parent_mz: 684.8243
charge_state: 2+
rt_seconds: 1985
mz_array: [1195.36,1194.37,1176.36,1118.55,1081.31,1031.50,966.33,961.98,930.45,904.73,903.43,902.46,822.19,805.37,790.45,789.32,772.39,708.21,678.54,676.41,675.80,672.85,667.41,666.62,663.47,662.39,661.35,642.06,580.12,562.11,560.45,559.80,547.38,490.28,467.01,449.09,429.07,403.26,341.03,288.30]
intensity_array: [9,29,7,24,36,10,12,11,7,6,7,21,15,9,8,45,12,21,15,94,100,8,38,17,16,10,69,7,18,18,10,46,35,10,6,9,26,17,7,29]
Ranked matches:
1. SYSELQNGSDIR	high, 99%
Monoisotopic mass: 1367.6317 Da | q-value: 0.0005
Peak annotations:
288.30  y2
403.26  y3
490.28  y4
547.38  y5
661.35  y6
789.32  y7
902.46  y8
1031.50  y9
1118.55  y10
559.80  y10++
467.01  b4
580.12  b5
708.21  b6
822.19  b7
966.33  b9
1081.31  b10
1194.37  b11
772.39  y7-NH3
449.09  b4-H2O
562.11  b5-H2O
805.37  b7-NH3
1176.36  b11-H2O
675.80  precursor-H2O++
662.39  y6 13C
790.45  y7 13C
903.43  y8 13C
1195.36  b11 13C

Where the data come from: Cell pellets sonicated, proteins separated by SDS-PAGE with in-gel digestion, or S-Trap plus basic pH reversed-phase fractionation for pairwise pellets; supernatants enriched with StrataClean beads then gel. C18 nanoLC, CID data-dependent MS/MS on LTQ Orbitrap, Velos Pro or Elite. Digest: trypsin. Fragmentation | CID. Fragment masses are of low resolution, good to about 0.5 m/z.